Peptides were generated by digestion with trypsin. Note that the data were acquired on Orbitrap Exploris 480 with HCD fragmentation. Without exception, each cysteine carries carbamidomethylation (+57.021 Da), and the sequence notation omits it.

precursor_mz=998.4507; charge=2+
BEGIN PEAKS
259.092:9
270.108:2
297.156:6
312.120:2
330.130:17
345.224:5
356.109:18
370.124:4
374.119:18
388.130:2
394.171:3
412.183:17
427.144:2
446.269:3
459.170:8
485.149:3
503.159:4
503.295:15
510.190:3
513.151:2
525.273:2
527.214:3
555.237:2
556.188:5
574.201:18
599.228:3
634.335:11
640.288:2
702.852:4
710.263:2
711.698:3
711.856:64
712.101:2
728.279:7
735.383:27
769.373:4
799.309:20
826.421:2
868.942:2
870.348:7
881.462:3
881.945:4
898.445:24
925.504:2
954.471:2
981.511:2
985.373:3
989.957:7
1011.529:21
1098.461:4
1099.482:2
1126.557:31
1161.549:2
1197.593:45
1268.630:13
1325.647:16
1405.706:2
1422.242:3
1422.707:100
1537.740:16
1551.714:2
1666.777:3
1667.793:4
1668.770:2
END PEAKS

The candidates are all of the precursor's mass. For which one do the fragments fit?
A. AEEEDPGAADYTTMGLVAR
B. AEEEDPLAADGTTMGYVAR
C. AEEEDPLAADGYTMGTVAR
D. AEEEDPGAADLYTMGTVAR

D; AEEEDPGAADLYTMGTVAR.

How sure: very strong
Matched peaks: 345.224 is y3 | 446.269 is y4 | 503.295 is y5 | 634.335 is y6 | 735.383 is y7 | 898.445 is y8 | 1011.529 is y9 | 1126.557 is y10 | 1197.593 is y11 | 1268.630 is y12 | 1325.647 is y13 | 1422.707 is y14 | 711.856 is y14++ | 1537.740 is y15 | 769.373 is y15++ | 1666.777 is y16 | 330.130 is b3 | 459.170 is b4 | 574.201 is b5 | 728.279 is b7 | 799.309 is b8 | 870.348 is b9 | 985.373 is b10 | 1098.461 is b11 | 702.852 is y14-H2O++ | 312.120 is b3-H2O | 556.188 is b5-H2O | 710.263 is b7-H2O | 259.092 is EE internal | 270.108 is DPG internal | 297.156 is PGAA internal | 356.109 is EED-H2O internal | 374.119 is EED internal | 412.183 is PGAAD internal | 503.159 is EEED internal | 1667.793 is y16 13C